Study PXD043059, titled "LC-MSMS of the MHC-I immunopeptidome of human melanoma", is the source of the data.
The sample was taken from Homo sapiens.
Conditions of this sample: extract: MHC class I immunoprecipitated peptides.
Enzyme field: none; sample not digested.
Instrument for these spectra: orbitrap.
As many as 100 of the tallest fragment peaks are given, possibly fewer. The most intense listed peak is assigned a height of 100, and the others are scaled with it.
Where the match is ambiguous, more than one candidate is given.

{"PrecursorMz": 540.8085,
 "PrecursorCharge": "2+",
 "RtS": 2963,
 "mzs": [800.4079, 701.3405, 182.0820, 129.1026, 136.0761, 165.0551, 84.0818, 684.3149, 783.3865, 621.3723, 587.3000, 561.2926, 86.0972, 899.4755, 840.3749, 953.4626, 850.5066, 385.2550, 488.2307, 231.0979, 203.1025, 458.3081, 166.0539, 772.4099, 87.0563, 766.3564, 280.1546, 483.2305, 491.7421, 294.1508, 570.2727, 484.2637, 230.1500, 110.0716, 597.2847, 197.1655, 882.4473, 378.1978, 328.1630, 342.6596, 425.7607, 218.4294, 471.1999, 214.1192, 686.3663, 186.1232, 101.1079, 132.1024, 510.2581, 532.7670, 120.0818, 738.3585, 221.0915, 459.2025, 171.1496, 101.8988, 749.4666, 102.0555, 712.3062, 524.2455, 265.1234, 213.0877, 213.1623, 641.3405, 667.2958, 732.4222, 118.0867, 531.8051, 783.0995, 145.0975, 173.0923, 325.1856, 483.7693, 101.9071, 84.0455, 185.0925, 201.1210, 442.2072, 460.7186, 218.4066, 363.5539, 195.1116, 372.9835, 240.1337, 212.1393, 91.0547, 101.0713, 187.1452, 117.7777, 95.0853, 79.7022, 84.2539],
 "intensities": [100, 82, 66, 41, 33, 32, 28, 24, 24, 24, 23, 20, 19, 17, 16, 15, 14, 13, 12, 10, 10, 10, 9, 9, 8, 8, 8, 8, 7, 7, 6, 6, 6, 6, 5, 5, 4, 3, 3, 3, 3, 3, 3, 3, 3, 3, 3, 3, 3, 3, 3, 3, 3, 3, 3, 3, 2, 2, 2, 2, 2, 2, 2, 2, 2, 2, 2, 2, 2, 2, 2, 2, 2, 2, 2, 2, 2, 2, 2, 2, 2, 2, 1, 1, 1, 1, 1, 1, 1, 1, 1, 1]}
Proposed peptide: TETKYGIRI (fairly confident)
Theoretical neutral mass: 1079.5975 Da
Cleavages seen: 5 of 8
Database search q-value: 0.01
Neutral mass: 1079.602 Da
Order not fixed by the main ion series: T1-E2, G6-R8
Assignments:
y1	132.10
y4	458.31
y5	621.37
y6	749.47
y7	850.51
y7++	425.76
b2	231.10
b2-H2O	213.09
a2	203.10
precursor-H2O++	531.81
immonium E-H2O	84.05
immonium K-NH3	84.08
immonium L/I	86.10
immonium K	101.11
immonium E	102.06
immonium Y	136.08